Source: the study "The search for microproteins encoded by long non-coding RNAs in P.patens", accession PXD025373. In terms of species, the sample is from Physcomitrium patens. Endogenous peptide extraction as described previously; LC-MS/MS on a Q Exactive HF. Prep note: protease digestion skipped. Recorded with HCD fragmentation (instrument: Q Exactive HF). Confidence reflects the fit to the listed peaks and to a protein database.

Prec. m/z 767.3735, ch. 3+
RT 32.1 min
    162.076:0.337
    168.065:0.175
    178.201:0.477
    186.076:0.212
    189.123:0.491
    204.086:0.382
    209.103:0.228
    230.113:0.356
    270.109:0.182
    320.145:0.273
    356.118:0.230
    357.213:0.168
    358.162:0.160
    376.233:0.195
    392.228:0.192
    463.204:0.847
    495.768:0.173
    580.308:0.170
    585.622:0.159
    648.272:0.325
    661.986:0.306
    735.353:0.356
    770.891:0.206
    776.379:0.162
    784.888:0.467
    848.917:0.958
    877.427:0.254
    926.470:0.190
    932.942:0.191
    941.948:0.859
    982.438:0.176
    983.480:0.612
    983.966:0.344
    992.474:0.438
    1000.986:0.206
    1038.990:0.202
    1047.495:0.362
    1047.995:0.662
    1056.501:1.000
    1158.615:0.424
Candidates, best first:
- [Acetyl]-AKRDGENLGPSTGSGVQGETQLG: 90%
Mods: acetylation on the N-terminus
Formula: C93H154N30O38
Calculated mass: 2299.1040 Da
Precursor error: -2.3 ppm
Share of listed intensity explained: 50%
Bond coverage: 8 of 22
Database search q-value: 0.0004
Protein match: LITAF domain-containing protein (LOC112278164, A0A2K1IBD1)
Residues: 2-24
Precursor neutral mass: 2299.099 Da
Stretches of unproven order: A1-L8, G9-G15, L22-G23
Peak identities:
1056.50,b21++
848.92,b17++
941.95,b19++
1048.00,b21-NH3++
189.12,y2
784.89,b16++
992.47,b20++
1047.50,b21-H2O++
735.35,b15++
230.11,int TQ
983.97,b20-NH3++
877.43,b18++
932.94,b19-H2O++
926.47,b8
776.38,b16-NH3++